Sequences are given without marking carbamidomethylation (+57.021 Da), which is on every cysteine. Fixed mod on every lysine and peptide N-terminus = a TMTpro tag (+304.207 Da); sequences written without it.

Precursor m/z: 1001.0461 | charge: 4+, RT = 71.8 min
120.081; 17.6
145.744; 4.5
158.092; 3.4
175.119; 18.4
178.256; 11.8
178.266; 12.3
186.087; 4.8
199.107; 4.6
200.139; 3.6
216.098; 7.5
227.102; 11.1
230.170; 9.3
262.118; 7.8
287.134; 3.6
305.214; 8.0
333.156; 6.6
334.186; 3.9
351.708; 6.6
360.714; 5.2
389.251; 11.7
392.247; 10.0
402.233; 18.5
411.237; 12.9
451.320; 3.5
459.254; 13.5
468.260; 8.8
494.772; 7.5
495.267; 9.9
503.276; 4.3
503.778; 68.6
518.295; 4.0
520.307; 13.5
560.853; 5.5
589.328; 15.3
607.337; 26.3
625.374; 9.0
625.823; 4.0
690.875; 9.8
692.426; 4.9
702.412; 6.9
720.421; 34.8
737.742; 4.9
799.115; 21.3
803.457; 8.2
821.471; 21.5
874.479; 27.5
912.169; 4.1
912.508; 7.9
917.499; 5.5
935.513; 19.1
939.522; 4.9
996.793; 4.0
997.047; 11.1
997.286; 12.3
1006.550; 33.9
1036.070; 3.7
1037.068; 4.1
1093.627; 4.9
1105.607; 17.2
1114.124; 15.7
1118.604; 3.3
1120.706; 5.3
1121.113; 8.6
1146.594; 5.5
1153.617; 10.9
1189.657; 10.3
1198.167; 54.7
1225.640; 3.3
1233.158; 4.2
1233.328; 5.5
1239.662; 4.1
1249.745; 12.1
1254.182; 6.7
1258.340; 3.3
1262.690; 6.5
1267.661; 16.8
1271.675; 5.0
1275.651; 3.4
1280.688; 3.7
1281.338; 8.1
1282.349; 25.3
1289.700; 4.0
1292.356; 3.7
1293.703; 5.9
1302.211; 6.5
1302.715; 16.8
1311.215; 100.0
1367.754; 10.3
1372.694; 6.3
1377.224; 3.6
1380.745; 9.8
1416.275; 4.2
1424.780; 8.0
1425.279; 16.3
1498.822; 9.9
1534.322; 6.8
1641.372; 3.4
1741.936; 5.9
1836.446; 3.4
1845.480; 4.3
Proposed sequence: SQSLTNAFNLPEPAPPRPSLSQDEVKAETIR
Certainty: 0.99
Mods: only the fixed ones
Calculated monoisotopic mass: 4000.1515 Da
Backbone bonds with an ion: 19 of 30
Residues the ladder does not order: P13-A14, P15-D23, V25-K26, T29-I30
Identified fragments: [(175.119, "y1"), (389.251, "y3"), (518.295, "y4"), (589.328, "y5"), (1120.706, "y7"), (560.853, "y7++"), (1249.745, "y8"), (625.374, "y8++"), (1114.124, "y17++"), (1198.167, "y19++"), (799.115, "y19+++"), (1262.690, "y20++"), (1311.215, "y21++"), (874.479, "y21+++"), (1367.754, "y22++"), (912.169, "y22+++"), (1424.780, "y23++"), (1641.372, "y27++"), (392.247, "b1"), (520.307, "b2"), (607.337, "b3"), (720.421, "b4"), (821.471, "b5"), (935.513, "b6"), (1006.550, "b7"), (1153.617, "b8"), (1267.661, "b9"), (1380.745, "b10"), (158.092, "y1-NH3"), (1105.607, "y17-NH3++"), (1189.657, "y19-NH3++"), (1254.182, "y20-NH3++"), (1302.211, "y21-H2O++"), (1416.275, "y23-NH3++"), (503.276, "b2-NH3"), (702.412, "b4-H2O"), (803.457, "b5-H2O"), (917.499, "b6-H2O"), (1146.594, "b19-NH3++"), (692.426, "a4"), (1239.662, "a9"), (996.793, "precursor-NH3++++"), (186.087, "NA internal"), (199.107, "PE-CO internal"), (216.098, "QS internal"), (227.102, "PE internal"), (262.118, "FN internal"), (287.134, "TNA internal"), (333.156, "NAF internal"), (120.081, "immonium F"), (305.214, "intact tag"), (912.508, "y22+++ 13C"), (997.047, "precursor-NH3++++ 13C"), (1302.715, "y21-H2O++ 13C"), (1425.279, "y23++ 13C")]

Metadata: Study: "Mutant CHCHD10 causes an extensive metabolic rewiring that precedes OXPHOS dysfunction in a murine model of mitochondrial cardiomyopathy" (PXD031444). Species of origin: Mus musculus. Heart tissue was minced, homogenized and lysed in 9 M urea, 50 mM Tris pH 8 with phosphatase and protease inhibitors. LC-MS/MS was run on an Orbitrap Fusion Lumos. The sample: material: heart. Proteins were proteolysed with trypsin. Recorded with HCD fragmentation (instrument: Orbitrap Fusion Lumos).